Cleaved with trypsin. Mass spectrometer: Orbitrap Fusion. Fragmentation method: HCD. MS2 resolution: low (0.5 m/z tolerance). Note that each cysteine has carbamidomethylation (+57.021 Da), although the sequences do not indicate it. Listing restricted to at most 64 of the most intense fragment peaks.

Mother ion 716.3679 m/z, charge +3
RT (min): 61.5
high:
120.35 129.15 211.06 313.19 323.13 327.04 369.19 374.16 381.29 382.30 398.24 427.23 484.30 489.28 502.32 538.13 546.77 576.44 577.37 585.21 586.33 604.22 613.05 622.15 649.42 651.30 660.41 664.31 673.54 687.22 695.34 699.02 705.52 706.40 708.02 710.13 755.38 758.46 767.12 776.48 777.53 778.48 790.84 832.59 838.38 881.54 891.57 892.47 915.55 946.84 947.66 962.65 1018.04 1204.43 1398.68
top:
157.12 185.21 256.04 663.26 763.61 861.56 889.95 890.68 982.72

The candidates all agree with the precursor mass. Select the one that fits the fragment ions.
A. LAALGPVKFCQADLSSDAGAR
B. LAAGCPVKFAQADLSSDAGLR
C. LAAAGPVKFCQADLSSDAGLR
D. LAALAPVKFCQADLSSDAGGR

Answer: A

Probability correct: 0.99
Assigned peaks: y4 374.16, y5 489.28, y6 576.44, y7 663.26, y8 776.48, y10 962.65, y14^2+ 763.61, y16^2+ 861.56, y17^2+ 889.95, y18^2+ 946.84, b2 185.21, b3 256.04, b4 369.19, y8-18 758.46, a5 398.24, a2 or y1-18 157.12, F immonium 120.35